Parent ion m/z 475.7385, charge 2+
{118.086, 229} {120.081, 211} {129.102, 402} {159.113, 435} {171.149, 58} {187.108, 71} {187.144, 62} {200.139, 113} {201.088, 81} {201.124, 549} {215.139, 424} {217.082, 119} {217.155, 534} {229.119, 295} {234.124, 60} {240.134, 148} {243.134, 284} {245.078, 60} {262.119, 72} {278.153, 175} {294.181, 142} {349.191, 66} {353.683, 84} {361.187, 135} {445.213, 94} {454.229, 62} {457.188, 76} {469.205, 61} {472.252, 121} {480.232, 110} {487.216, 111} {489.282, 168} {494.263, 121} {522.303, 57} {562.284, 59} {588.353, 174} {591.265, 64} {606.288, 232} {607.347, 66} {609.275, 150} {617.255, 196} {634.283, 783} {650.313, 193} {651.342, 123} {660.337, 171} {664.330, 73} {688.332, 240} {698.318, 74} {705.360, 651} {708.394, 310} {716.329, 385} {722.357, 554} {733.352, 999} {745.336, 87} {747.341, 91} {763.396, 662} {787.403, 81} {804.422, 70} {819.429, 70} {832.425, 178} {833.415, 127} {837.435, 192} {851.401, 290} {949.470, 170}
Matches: {"VELEMAKM": 0.99}
Molecular formula: C40H71N9O13S2
Calculated monoisotopic mass: 949.4613 Da
Error: +1.2 ppm
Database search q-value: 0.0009
Protein match: Tropomodulin-3 (TMOD3, Q9NYL9)
Residues: 301-308
Neutral mass: 949.462 Da
Order taken from the database: K7-M8
Assigned peaks:
y2: 278.153
y3: 349.191
y4: 480.232
y5: 609.275
y6: 722.357
y7: 851.401
b2: 229.119
y5-H2O: 591.265
a2: 201.124

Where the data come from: The biological source of the sample is Homo sapiens. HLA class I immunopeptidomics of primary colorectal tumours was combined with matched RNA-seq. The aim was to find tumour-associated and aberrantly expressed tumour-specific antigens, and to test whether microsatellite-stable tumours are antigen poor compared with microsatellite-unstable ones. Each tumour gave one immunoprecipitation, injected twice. Conditions of this sample: material: primary tumor tissue (large intestine); clinical group: colorectal adenocarcinoma; extract: HLA class I peptides (W6/32 immunoprecipitation). The experiment did not involve protease digestion of the sample. Instrument of acquisition: Orbitrap Ascend.